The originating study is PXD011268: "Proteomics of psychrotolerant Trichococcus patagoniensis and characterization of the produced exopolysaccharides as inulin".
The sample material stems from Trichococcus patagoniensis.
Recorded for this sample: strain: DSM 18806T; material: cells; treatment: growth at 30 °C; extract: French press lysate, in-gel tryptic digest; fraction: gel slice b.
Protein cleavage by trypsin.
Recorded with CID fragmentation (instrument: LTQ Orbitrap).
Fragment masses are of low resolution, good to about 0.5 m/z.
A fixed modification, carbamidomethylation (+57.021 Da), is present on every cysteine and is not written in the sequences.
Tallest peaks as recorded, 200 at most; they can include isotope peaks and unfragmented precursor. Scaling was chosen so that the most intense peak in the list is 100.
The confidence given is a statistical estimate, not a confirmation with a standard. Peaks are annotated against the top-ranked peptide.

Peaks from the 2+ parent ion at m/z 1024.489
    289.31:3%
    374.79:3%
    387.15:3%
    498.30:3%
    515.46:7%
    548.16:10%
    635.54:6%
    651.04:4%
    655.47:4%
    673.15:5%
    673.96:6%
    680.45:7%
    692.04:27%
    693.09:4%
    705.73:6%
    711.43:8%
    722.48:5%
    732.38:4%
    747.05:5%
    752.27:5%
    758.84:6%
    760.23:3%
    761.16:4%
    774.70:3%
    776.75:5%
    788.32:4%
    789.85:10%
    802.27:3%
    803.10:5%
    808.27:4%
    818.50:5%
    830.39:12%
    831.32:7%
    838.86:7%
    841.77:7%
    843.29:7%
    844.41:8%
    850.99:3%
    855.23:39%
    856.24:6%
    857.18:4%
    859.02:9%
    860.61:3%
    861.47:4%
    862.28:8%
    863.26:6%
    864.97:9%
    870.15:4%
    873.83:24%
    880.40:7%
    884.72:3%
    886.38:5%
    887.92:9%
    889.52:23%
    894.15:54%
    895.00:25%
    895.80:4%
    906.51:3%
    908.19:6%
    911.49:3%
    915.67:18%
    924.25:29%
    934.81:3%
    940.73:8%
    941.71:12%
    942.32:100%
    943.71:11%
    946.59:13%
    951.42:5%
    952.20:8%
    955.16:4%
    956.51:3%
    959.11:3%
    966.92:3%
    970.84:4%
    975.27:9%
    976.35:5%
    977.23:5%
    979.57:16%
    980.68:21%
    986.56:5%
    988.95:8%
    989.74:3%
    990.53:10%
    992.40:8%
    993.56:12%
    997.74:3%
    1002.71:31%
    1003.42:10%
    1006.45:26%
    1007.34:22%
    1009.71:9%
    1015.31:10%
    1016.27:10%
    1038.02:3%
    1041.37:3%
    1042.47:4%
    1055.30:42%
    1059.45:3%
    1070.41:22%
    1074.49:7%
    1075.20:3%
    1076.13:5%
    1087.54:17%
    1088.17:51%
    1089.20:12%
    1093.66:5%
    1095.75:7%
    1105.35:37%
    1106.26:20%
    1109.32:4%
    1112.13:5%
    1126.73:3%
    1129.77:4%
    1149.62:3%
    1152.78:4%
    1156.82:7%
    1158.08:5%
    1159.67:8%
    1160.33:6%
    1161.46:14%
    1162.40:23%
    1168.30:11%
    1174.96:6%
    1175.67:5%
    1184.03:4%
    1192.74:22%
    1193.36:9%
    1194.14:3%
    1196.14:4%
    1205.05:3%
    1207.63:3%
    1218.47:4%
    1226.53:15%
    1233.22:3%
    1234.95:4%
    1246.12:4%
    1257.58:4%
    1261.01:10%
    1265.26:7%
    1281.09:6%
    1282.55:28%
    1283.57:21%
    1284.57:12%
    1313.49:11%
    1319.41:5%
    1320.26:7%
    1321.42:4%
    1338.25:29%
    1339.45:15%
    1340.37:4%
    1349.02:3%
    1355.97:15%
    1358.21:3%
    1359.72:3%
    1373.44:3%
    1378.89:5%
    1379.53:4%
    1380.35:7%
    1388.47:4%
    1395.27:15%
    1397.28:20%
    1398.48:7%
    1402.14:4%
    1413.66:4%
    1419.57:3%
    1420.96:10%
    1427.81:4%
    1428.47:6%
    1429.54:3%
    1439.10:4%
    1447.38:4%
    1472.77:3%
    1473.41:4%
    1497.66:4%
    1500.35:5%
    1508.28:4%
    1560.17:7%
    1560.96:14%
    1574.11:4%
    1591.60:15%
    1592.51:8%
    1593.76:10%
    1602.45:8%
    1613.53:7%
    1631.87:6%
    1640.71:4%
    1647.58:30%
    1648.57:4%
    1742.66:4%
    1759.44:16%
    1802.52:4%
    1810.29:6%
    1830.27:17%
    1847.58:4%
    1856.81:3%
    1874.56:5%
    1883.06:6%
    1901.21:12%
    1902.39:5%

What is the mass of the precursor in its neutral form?
Mass (neutral) 2046.963 Da, computed as (m/z − 1.00728) × 2.

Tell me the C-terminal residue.
It is lysine (K).

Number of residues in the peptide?
The peptide has 19 residues.

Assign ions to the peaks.
942.32 is y9; 1088.17 is b10-H2O; 1055.30 is y10; 855.23 is y8; 1647.58 is y15; 924.25 is y9-H2O or y17^2; 692.04 is y7; 873.83 is y16^2; 1397.28 is y13; 1759.44 is b16; 1089.20 is b10-H2O 13C; 1168.30 is y11; 1015.31 is prec-H2O^2; 548.16 is y5; 1193.36 is b11; 975.27 is b9-H2O; 862.28 is b8-H2O; 1613.53 is b15-H2O; 856.24 is y8 13C; 747.05 is b7-H2O; 651.04 is b6; 1742.66 is b16-NH3; 1648.57 is y15 13C; 1379.53 is y13-H2O; 693.09 is y7 13C

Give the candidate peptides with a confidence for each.
AETVSYNDLLSYGSMQAAK, probability 0.99

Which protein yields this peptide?
Ribosome-binding ATPase YchF (ychF, A0A2T5IIE0), residues 322 to 340.